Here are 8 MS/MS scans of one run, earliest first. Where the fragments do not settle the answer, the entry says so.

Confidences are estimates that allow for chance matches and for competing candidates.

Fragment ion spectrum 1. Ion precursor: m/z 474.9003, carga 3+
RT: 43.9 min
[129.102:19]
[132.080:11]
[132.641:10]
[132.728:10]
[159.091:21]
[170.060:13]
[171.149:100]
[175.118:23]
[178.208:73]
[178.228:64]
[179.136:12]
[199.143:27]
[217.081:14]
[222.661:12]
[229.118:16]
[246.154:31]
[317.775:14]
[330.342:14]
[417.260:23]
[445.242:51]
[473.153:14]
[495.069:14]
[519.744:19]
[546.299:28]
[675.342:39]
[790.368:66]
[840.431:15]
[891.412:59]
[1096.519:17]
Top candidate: VVEGFTDEEK[+114.0429]R
Confidence: 0.99
Also possible: -
Mods: a diglycine remnant of ubiquitin on K10 | Molecular formula: C60H95N17O23 | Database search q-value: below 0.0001 | From protein: Ubiquitin-protein ligase E3C (UBE3C, Q15386) | Protein positions: 999-1009 | Measured neutral mass: 1421.679 Da | Residues whose order the peaks leave open: E3-G4
Peak annotations: a2 at 171.149; y1 at 175.118; b2 at 199.143; int. TD at 217.081; int. VE at 229.118; y2 at 417.260; y7++ at 519.744; y3 at 546.299; y4 at 675.342; y5 at 790.368; y6 at 891.412

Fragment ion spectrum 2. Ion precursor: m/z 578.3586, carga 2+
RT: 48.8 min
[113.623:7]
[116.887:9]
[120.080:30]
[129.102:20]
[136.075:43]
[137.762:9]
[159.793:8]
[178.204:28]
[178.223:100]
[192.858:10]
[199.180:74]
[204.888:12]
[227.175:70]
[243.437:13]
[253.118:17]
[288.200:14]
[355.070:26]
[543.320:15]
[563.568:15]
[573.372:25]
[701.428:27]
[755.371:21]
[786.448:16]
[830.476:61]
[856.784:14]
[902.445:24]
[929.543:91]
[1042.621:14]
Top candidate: LLVEQAK[+114.0429]LK
Confidence: 0.95
Also possible: -
Mods: a diglycine remnant of ubiquitin on K7 | Molecular formula: C52H94N14O15 | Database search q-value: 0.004 | From protein: Dual E2 ubiquitin-conjugating enzyme/E3 ubiquitin-protein ligase BIRC6 (BIRC6, Q9NR09) | Protein positions: 2271-2279 | Measured neutral mass: 1154.703 Da | Residues whose order the peaks leave open: A6-K9
Peak annotations: y1-H2O at 129.102; a2 at 199.180; b2 at 227.175; y4 at 573.372; y5 at 701.428; y6 at 830.476; y7 at 929.543; y8 at 1042.621

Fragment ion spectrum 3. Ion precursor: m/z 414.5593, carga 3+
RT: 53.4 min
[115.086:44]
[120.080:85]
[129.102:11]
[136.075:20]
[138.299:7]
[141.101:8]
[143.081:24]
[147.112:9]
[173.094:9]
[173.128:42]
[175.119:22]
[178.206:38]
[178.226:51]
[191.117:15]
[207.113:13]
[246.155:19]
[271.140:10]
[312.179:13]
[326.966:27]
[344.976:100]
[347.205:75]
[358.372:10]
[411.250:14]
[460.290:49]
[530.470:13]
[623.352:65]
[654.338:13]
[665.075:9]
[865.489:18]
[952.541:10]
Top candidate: AAFSK[+114.0429]YLTAR
Confidence: 0.99
Also possible: -
Mods: a diglycine remnant of ubiquitin on K5 | Molecular formula: C56H88N16O16 | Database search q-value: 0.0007 | From protein: ATP-binding cassette sub-family D member 3 (ABCD3, P28288) | Protein positions: 2-11 | Measured neutral mass: 1240.656 Da | Residues whose order the peaks leave open: F3-S4
Peak annotations: a2 at 115.086; immonium F at 120.080; immonium Y at 136.075; b2 at 143.081; int. TA at 173.094; y1 at 175.119; y2 at 246.155; y5++ at 312.179; y3 at 347.205; y4 at 460.290; y5 at 623.352; y6 at 865.489

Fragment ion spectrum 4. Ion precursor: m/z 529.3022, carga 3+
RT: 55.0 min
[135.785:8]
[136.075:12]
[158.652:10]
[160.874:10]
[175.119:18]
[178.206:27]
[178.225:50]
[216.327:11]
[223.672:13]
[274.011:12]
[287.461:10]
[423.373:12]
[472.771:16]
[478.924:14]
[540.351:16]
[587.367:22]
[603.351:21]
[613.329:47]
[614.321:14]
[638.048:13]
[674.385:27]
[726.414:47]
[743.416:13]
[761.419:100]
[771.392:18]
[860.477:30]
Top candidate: GEK[+114.0429]ALLVSANQTLK
Confidence: 0.90
Also possible: -
Mods: a diglycine remnant of ubiquitin on K3 | Molecular formula: C68H120N20O23 | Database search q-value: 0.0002 | From protein: Ubiquitin carboxyl-terminal hydrolase 48 (USP48, Q86UV5) | Protein positions: 943-956 | Measured neutral mass: 1584.885 Da | Residues whose order the peaks leave open: G1-L5, N10-K14
Peak annotations: int. K[+114.0429]ALL at 540.351; y5 at 603.351; b5 at 613.329; y6 at 674.385; b6 at 726.414; y7-H2O at 743.416; y7 at 761.419; y8 at 860.477

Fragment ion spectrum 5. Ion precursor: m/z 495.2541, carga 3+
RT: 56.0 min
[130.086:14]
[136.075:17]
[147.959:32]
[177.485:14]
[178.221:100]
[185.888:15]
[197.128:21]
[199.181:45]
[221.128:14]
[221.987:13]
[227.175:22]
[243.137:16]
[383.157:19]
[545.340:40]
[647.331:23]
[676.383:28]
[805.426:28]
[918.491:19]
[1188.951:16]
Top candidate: ESTTFIEMGK[+114.0429]VK
Confidence: 0.85
Also possible: ESTTFIEMGKVK[+114.0429] (0.05)
Same sequence; the site is what is uncertain.
Mods: a diglycine remnant of ubiquitin on K10 | Molecular formula: C64H106N16O22S | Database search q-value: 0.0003 | From protein: Phosphatidylinositol N-acetylglucosaminyltransferase subunit H (PIGH, Q14442) | Protein positions: 109-120 | Measured neutral mass: 1482.740 Da | Residues whose order the peaks leave open: E1-F5, G9-K12
Peak annotations (top candidate): y1-NH3 at 130.086; y4 at 545.340; y5 at 676.383; y6 at 805.426; y7 at 918.491

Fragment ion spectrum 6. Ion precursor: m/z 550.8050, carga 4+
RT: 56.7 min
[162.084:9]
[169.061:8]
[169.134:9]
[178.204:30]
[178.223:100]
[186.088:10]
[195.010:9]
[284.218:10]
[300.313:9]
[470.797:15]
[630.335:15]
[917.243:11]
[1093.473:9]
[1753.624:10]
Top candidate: GQPVSDAK[+114.0429]VYTPSISKPLAK
Confidence: 0.55
Also possible: -
Measured neutral mass: 2199.191 Da
Peak annotations: b2-NH3 at 169.061; b2 at 186.088; y9++ at 470.797

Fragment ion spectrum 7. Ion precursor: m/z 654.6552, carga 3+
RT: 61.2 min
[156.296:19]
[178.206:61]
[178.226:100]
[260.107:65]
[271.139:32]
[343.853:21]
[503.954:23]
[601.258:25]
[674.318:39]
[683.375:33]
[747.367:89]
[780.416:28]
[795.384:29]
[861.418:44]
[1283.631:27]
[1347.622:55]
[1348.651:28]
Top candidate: MQLK[+114.0429]PM[+15.9949]EINPEM[+15.9949]LNK
Confidence: 0.90
Also possible: -
Mods: a diglycine remnant of ubiquitin on K4, oxidation on M6 and oxidation on M12 | Molecular formula: C82H140N22O27S3 | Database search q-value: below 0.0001 | From protein: Ubiquitin carboxyl-terminal hydrolase isozyme L1 (UCHL1, P09936) | Protein positions: 1-15 | Measured neutral mass: 1960.944 Da | Residues whose order the peaks leave open: M1-Q2, P5-I8, P10-K15
Peak annotations: b2 at 260.107; y11++ at 674.318; y6-CH4SO at 683.375; y6 at 747.367; y12++ at 795.384; y7 at 861.418; y11-CH4SO at 1283.631; y11 at 1347.622

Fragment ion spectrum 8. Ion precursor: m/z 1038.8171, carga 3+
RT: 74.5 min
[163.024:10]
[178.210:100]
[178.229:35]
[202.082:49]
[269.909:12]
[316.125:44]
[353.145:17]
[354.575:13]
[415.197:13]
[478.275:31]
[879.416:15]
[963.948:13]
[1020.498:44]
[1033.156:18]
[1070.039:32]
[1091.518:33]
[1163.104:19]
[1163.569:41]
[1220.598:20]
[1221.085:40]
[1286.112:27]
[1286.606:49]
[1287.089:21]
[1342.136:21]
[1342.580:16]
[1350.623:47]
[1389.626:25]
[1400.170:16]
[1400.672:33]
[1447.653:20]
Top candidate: SNNVEMDWVLK[+114.0429]HTGPNSPDTANDGFVR
Confidence: 0.90
Also possible: -
Mods: a diglycine remnant of ubiquitin on K11 | Molecular formula: C132H200N40O46S | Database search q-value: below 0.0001 | From protein: Heterogeneous nuclear ribonucleoprotein H (HNRNPH1, P31943) | Protein positions: 88-114 | Measured neutral mass: 3113.429 Da | Residues whose order the peaks leave open: S1-N2, D7-W8, K11-G14, P15-S17, P18-D19, T20-D23, G24-R27
Peak annotations: b2 at 202.082; b3 at 316.125; b4 at 415.197; y4 at 478.275; y8 at 879.416; y17++ at 963.948; y18++ at 1020.498; precursor-NH3+++ at 1033.156; y19++ at 1070.039; y10 at 1091.518; y21++ at 1220.598; y22++ at 1286.112; y22++ isotope at 1286.606; y23-NH3++ at 1342.136; y23++ at 1350.623; y13 at 1389.626; y24++ at 1400.170; y24++ isotope at 1400.672

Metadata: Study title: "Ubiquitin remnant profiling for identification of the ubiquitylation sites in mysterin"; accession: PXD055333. The sample analysed here came from Homo sapiens. Proteins were subjected to digestion with trypsin. Acquisition details: instrument Orbitrap Fusion Lumos, fragmentation HCD.